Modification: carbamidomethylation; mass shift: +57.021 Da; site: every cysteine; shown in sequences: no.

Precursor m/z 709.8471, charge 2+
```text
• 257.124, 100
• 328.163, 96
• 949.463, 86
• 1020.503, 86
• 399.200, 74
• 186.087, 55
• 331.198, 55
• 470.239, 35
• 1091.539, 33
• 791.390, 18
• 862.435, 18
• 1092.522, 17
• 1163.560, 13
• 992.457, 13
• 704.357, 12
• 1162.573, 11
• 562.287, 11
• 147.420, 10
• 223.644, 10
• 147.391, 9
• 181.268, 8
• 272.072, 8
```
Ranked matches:
1. [Carbamyl]-AAAAAASASAASGSPSK | 90%
Mods: carbamylation on the N-terminus; Chemical formula: C56H95N19O24; Bond coverage: 10 of 16; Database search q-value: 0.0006; Protein match: Histone H1C-like (LOC113507344, A0A7E5X0Q8); Position in protein: 156-172; Organism: Trichoplusia ni; Measured neutral mass: 1417.680 Da
Marked peaks: 257.124: b3 | 328.163: b4 | 949.463: y11 | 1020.503: y12 | 399.200: b5 | 186.087: b2 | 331.198: y3 | 470.239: b6 | 1091.539: y13 | 791.390: y9 | 862.435: y10 | 704.357: y8 | 1162.573: y14 | 562.287: y6

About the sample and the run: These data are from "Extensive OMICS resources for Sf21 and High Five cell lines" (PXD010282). Species in the dataset: Spodoptera frugiperda and Trichoplusia ni. The sample: strain: High Five; material: cells; extract: tryptic peptides, high pH reversed-phase prefractionated; method: MaxQuant Andromeda peak list, HCD FTMS. Proteolysis: trypsin. The software merged each recognised isotope cluster into one peak at charge 1.